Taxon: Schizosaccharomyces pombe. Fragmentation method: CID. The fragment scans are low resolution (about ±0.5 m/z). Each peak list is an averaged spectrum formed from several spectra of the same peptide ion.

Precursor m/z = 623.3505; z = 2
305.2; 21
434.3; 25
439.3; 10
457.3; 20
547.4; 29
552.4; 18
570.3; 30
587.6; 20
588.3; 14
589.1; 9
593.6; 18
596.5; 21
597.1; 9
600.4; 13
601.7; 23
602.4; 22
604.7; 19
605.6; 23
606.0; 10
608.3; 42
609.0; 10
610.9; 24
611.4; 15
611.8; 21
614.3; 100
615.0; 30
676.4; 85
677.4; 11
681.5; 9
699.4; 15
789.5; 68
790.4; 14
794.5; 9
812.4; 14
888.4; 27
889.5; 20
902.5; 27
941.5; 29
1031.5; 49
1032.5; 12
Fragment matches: 305.2: y3, 434.3: y4, 547.4: y5, 676.4: y6, 789.5: y7, 902.5: y8, 1031.5: y9, 457.3: b4, 570.3: b5, 699.4: b6, 812.4: b7, 941.5: b8, 439.3: b4-H2O, 552.4: b5-H2O, 681.5: b6-H2O, 794.5: b7-H2O, 614.3: precursor-H2O++, 677.4: y6 M+1, 790.4: y7 M+1, 1032.5: y9 M+1
Match: LTELIEIESAK
Confidence: 99%
Modifications: none
Calculated monoisotopic mass: 1244.6864 Da
Intensity explained: 60%
Bonds covered: 7 of 10
From protein: Structural maintenance of chromosomes protein 2 (cut14, P41003)
Location: 872-882
Taxon: Schizosaccharomyces pombe